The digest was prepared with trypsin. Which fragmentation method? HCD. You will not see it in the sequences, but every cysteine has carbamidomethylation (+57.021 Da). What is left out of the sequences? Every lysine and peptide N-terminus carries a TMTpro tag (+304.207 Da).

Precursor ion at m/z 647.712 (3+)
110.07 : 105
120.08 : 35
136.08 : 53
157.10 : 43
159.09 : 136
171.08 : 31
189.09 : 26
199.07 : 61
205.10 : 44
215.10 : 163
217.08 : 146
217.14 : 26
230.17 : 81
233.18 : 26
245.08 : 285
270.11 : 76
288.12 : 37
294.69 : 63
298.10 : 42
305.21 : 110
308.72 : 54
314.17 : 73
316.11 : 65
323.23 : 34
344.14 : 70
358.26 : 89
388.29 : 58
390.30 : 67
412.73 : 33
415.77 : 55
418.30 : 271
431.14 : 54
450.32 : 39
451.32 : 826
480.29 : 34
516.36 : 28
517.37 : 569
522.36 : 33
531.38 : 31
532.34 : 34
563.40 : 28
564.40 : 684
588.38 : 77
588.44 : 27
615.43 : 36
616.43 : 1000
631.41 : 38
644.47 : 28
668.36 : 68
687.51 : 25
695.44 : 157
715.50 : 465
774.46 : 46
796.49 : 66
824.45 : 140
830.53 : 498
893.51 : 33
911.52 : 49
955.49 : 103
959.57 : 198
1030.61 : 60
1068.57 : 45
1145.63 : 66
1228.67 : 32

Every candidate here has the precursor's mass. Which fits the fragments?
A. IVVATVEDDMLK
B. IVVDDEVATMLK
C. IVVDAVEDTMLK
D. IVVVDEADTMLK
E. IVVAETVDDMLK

D fits best. Series b and y, matched ions: 6 for A, 8 for B, 10 for C, 13 for D and 6 for E.

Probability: 99%
Matched peaks: [(451.32, "y1"), (564.40, "y2"), (695.44, "y3"), (796.49, "y4"), (911.52, "y5"), (418.30, "b1"), (517.37, "b2"), (616.43, "b3"), (715.50, "b4"), (830.53, "b5"), (959.57, "b6"), (1030.61, "b7"), (1145.63, "b8"), (893.51, "y5-H2O"), (1228.67, "b9-H2O"), (390.30, "a1"), (588.44, "a3"), (687.51, "a4"), (189.09, "int(DT-CO)"), (199.07, "int(DT-H2O)"), (215.10, "int(VD)"), (217.08, "int(DT)"), (245.08, "int(DE)"), (270.11, "int(ADT-H2O)"), (288.12, "int(ADT)"), (298.10, "int(DEA-H2O)"), (314.17, "int(VVD)"), (316.11, "int(DEA)"), (344.14, "int(VDE)"), (431.14, "int(DEAD)"), (305.21, "whole tag")]